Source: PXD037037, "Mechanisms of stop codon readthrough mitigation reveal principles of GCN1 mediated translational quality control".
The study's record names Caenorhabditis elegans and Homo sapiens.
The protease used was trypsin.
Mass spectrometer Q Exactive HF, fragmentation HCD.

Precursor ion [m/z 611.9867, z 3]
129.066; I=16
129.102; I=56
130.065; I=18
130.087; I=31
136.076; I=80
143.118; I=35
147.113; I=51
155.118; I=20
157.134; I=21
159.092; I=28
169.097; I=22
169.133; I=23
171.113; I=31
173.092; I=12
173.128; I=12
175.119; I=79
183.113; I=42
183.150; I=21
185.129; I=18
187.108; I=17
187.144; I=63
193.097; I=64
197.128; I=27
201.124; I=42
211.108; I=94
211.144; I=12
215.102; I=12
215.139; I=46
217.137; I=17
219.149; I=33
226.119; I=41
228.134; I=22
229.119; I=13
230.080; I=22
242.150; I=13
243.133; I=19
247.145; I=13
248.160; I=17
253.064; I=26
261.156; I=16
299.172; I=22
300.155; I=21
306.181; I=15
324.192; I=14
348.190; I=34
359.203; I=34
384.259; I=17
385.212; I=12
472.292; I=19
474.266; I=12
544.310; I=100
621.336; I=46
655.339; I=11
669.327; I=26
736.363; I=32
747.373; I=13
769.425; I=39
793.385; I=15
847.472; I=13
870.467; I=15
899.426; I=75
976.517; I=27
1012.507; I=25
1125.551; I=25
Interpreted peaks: 544.310 -> y5, 136.076 -> imm Y, 129.102 -> y1-H2O, 147.113 -> y1, 769.425 -> y7, 348.190 -> y3, 130.087 -> y1-NH3, 228.134 -> int. GLG, 299.172 -> b4, 300.155 -> int. GIE, 129.066 -> b2, 261.156 -> y2, 870.467 -> y8, 242.150 -> b3, 385.212 -> y7++, 655.339 -> y6-NH3
Best candidate: AGLGIEIYM[Oxidation]TPQPVSNK
Match confidence: secure
Modified residues: oxidation on M9
Theoretical neutral mass: 1832.9342 Da
Mass error: +2.2 ppm
Matched intensity: 28%
Bonds covered: 9 of 16
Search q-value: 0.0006
Taxon: Caenorhabditis elegans
Neutral mass: 1832.938 Da